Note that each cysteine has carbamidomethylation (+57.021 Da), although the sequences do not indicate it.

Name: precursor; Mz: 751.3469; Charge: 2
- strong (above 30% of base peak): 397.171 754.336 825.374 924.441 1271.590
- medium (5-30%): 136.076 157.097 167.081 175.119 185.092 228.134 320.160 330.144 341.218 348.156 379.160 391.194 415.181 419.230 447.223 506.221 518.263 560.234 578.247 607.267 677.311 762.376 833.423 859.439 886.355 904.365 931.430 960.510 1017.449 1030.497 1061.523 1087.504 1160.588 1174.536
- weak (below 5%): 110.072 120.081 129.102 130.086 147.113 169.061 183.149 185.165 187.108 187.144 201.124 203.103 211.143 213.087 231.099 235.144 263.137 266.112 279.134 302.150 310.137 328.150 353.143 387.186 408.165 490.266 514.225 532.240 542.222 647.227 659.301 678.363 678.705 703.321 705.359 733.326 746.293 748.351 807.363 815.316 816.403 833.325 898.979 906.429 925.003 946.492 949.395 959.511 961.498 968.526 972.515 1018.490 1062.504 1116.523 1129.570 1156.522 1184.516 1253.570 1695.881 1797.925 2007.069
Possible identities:
  (fo)-TTPSYVAFTDSER (confidence 70%)
  T(fo)TPSYVAFTDSER (confidence 10%)
  TT(fo)PSYVAFTDSER (confidence 10%)
Measured neutral mass: 1500.679 Da
Fragment ions (best match): 825.374 y7 | 924.441 y8 | 754.336 y6 | 1271.590 y11 | 397.171 b4-18 | 1087.504 y9 | 607.267 y5 | 1174.536 y10 | 560.234 b5-18 | 348.156 int. PSY | 185.092 int. PS | 330.144 int. PSY-18 | 391.194 y3 | 167.081 int. PS-18 | 136.076 imm(Y) | 175.119 y1 | 447.223 int. PSYV | 419.230 int. VAFT | 415.181 b4 | 506.221 y4 | 157.097 int. PS-28 | 320.160 int. AFT | 518.263 int. PSYVA | 677.311 b6 | 578.247 b5 | 213.087 b2-18 | 310.137 b3-18 | 120.081 imm(F) | 328.150 b3 | 1253.570 y11-18 | 906.429 y8-18 | 302.150 int. AFT-18 | 807.363 y7-18 | 235.144 int. YV-28 | 1156.522 y10-18 | 231.099 b2 | 748.351 b7 | 387.186 a4 | 263.137 int. YV | 203.103 a2 | 659.301 b6-18

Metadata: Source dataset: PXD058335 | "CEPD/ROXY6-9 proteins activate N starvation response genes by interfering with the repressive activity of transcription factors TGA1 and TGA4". Source organism: Arabidopsis thaliana. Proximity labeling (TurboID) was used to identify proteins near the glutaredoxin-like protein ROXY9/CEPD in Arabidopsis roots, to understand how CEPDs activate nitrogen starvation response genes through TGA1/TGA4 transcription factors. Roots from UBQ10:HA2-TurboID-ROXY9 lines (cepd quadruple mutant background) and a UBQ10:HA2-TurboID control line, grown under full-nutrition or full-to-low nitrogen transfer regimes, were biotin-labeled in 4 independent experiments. The sample: strain: Col-0; material: root; treatment: biotin 150 µM, 1 h; extract: streptavidin pull-down of biotinylated proteins. Digestion: trypsin. The mass spectrometer was Q Exactive HF. Charge deconvolution was applied to those fragments whose charge was readable.